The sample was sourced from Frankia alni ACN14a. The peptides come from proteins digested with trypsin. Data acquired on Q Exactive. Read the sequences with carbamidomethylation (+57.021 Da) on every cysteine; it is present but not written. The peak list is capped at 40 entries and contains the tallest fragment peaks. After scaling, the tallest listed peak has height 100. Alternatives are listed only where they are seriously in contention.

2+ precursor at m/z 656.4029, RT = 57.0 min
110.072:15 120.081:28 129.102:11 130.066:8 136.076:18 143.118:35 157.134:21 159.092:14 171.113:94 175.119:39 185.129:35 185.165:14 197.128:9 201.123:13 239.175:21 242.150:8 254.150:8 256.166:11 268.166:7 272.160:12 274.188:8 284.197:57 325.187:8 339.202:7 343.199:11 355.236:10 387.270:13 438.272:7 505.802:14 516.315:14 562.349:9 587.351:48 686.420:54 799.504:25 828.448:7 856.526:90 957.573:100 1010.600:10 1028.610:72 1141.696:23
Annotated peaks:
* 175.119 = y1
* 274.188 = y2
* 387.270 = y3
* 516.315 = y4
* 587.351 = y5
* 686.420 = y6
* 799.504 = y7
* 856.526 = y8
* 957.573 = y9
* 1028.610 = y10
* 1141.696 = y11
* 171.113 = b2
* 284.197 = b3
* 355.236 = b4
* 1010.600 = y10-18
* 505.802 = y10-18^2
* 562.349 = y11-18^2
* 438.272 = b5-18
* 143.118 = a2
* 157.134 = internal AL-28
* 185.129 = internal AL
* 254.150 = internal TGL-18
* 256.166 = internal ALA
* 272.160 = internal TGL
* 343.199 = internal LATG
Putative IDs: {"VALATGLVAELVR": "high, 99%"}
Calculated mass: 1310.7922 Da; Precursor error: -0.7 ppm; Backbone bonds with an ion: 11 of 12; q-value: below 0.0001; Source protein: Uncharacterized protein (FRAAL5888, Q0RDF6); Precursor neutral mass: 1310.791 Da